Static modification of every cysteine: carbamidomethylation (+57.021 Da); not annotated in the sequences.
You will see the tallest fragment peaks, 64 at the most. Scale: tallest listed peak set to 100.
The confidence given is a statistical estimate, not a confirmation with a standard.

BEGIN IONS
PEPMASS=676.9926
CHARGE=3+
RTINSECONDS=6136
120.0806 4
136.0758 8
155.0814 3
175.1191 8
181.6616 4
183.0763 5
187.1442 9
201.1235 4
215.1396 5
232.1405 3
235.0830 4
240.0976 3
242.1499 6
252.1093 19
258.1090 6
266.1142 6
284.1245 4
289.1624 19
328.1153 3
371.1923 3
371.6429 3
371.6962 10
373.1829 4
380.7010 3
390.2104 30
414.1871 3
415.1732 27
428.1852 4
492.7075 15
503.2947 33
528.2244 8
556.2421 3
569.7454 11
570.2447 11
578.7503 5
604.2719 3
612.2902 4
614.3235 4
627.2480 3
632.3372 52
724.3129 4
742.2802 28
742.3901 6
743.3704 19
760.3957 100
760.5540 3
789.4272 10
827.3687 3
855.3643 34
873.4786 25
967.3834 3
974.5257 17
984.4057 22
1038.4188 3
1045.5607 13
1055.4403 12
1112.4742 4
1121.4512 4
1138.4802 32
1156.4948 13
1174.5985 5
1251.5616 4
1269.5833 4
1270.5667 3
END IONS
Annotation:
| m/z | ion |
|---|---|
| 175.1191 | y1 |
| 232.1405 | y2 |
| 289.1624 | y3 |
| 390.2104 | y4 |
| 503.2947 | y5 |
| 632.3372 | y6 |
| 760.3957 | y7 |
| 380.7010 | y7²⁺ |
| 873.4786 | y8 |
| 974.5257 | y9 |
| 1045.5607 | y10 |
| 1174.5985 | y11 |
| 252.1093 | b2 |
| 415.1732 | b3 |
| 627.2480 | b5 |
| 742.2802 | b6 |
| 371.6429 | b6²⁺ |
| 855.3643 | b7 |
| 428.1852 | b7²⁺ |
| 984.4057 | b8 |
| 492.7075 | b8²⁺ |
| 1055.4403 | b9 |
| 528.2244 | b9²⁺ |
| 1156.4948 | b10 |
| 578.7503 | b10²⁺ |
| 1269.5833 | b11 |
| 373.1829 | y4-NH3 |
| 614.3235 | y6-H2O |
| 742.3901 | y7-H2O |
| 743.3704 | y7-NH3 |
| 371.6962 | y7-H2O²⁺ |
| 235.0830 | b2-NH3 |
| 967.3834 | b8-NH3 |
| 1038.4188 | b9-NH3 |
| 1138.4802 | b10-H2O |
| 569.7454 | b10-H2O²⁺ |
| 1251.5616 | b11-H2O |
| 827.3687 | a7 |
| 187.1442 | int TI-CO |
| 215.1396 | int TI |
| 240.0976 | int QE-H2O |
| 242.1499 | int IQ |
| 258.1090 | int QE |
| 328.1153 | int PDD |
| 371.1923 | int IQE |
| 570.2447 | int PDDIE |
| 136.0758 | imm. Y |
Assignment: NHYPDDIEATIQEITGGR
Confidence in the match: high
Molecular formula: C86H133N25O32 | Matched intensity: 90% | Bond coverage: 15 of 17 | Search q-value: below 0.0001 | From protein: Long-chain-fatty-acid--AMP ligase FadD26 (fadD26, P9WQ43) | Order not fixed by the main ion series: N1-H2, P4-D5

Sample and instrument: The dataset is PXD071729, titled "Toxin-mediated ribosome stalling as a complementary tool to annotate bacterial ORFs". The sample analysed here came from Mycobacterium tuberculosis H37Rv. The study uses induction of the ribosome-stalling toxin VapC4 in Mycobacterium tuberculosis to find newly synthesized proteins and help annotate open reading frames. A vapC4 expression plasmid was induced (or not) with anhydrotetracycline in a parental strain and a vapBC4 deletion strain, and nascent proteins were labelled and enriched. Proteins were digested with trypsin. Data were collected on Orbitrap Eclipse.